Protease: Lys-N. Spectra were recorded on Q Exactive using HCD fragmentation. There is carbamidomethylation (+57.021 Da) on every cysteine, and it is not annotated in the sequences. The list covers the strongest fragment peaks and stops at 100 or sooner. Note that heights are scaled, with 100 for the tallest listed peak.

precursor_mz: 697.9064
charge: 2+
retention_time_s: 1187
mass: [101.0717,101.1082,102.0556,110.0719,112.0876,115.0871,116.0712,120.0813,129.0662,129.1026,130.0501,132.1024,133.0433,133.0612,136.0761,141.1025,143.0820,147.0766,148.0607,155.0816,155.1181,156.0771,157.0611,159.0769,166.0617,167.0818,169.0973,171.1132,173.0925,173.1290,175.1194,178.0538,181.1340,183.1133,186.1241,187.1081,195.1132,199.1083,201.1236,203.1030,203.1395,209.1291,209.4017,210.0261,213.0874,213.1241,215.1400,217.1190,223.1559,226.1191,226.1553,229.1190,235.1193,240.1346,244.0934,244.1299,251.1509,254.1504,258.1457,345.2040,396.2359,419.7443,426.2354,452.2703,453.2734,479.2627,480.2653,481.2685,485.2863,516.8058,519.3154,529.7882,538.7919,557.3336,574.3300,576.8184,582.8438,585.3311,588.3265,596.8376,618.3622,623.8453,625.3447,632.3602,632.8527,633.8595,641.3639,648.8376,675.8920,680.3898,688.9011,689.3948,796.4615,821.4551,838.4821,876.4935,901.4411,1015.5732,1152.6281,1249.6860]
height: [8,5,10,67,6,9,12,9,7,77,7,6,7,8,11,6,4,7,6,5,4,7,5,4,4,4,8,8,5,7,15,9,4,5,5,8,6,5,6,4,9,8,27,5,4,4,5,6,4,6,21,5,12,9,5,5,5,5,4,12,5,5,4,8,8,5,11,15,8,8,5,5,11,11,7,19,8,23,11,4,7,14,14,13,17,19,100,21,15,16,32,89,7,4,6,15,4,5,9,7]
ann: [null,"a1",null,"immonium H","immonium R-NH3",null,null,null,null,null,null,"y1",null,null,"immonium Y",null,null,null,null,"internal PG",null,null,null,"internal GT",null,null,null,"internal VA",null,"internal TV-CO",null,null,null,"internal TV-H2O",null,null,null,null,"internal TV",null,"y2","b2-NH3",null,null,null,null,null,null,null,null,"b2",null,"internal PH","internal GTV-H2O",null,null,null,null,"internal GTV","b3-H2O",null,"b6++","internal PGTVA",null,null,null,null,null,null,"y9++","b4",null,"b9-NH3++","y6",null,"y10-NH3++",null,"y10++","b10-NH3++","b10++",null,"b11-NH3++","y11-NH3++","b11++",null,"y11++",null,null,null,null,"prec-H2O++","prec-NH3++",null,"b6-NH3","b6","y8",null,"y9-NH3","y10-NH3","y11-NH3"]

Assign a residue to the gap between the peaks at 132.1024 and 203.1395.
The spacing of 71.0371 matches alanine (A), whose residue mass is 71.0371.

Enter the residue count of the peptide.
It contains 12 residues.

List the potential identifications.
KPHRYRPGTVAL [0.99]

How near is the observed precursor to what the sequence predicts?
Taking 697.9044 as the calculated m/z, the error equals +2.9 ppm.